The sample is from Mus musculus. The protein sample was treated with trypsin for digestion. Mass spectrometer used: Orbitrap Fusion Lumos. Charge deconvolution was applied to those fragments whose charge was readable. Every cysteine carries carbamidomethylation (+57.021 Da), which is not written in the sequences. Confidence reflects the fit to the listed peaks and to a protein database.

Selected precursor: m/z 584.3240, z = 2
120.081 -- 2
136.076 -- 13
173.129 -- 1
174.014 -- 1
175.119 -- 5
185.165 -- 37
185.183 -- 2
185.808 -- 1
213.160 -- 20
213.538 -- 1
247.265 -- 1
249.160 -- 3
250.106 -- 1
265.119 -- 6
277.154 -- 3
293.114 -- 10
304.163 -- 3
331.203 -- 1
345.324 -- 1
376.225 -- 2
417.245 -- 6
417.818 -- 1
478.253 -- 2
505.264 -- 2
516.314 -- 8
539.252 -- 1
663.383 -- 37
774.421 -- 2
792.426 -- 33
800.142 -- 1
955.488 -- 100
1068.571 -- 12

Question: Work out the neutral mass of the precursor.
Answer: 1166.633 Da, obtained as 2 × (m/z − 1.00728).

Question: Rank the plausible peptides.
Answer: VLYEFVLER
Probability correct: 0.99

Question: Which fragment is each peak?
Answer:
  175.12 y1
  304.16 y2
  417.25 y3
  516.31 y4
  663.38 y5
  792.43 y6
  955.49 y7
  478.25 y7++
  1068.57 y8
  213.16 b2
  376.23 b3
  505.26 b4
  774.42 y6-H2O
  185.17 a2
  249.16 int LY-CO
  265.12 int YE-CO
  277.15 int LY
  293.11 int YE
  539.25 int YEFV
  120.08 immonium F
  136.08 immonium Y

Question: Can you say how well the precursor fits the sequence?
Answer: With a calculated m/z of 584.3241, the error comes to -0.1 ppm.

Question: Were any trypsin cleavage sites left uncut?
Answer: No, none.

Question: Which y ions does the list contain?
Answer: y1, y2, y3, y4, y5, y6, y7 and y8.

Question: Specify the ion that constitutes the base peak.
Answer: The ion y7 gives the peak at m/z 955.488; it corresponds to the last 7 residues (YEFVLER), charge 1+.